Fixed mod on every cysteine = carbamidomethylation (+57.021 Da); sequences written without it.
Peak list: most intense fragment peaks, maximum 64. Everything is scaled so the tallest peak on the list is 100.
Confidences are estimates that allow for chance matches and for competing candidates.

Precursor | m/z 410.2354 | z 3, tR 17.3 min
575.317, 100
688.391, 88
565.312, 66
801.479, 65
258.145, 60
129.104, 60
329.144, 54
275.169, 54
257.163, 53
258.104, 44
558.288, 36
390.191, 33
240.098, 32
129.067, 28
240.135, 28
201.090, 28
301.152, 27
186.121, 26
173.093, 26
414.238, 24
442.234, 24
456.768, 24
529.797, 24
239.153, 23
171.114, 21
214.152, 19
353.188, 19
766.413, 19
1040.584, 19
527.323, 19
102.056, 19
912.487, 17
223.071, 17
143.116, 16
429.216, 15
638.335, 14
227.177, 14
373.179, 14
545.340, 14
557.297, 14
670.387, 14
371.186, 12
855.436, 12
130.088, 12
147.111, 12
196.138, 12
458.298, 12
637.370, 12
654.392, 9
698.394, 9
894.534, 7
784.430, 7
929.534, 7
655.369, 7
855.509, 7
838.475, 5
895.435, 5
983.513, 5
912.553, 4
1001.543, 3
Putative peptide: VAEQLLGKDQK
P(correct): 99%
Also possible: none
Modifications: none | Calculated monoisotopic mass: 1227.6823 Da | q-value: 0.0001 | Taxon: Oryctolagus cuniculus | Precursor neutral mass: 1227.684 Da
Peak identities: 130.09 y1-NH3, 143.12 a2, 147.11 y1, 171.11 b2, 186.12 int GK, 258.15 y2-NH3, 275.17 y2, 329.14 int AEQ, 373.18 y3-NH3, 390.19 y3, 456.77 y8-NH3++, 529.80 y9++, 557.30 y5-H2O, 558.29 y5-NH3, 565.31 y10++, 575.32 y5, 654.39 b6, 670.39 y6-H2O, 688.39 y6, 801.48 y7, 929.53 y8, 1040.58 y9-H2O

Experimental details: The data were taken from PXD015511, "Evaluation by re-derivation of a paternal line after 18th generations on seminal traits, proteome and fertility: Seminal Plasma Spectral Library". Sample from Oryctolagus cuniculus. Conditions of this sample: strain: paternal line R; material: seminal plasma; extract: 1D SDS-PAGE gel slices, in-gel trypsin digest. Protein digestion was performed with trypsin. Measurements were performed with TripleTOF 5600 as the instrument.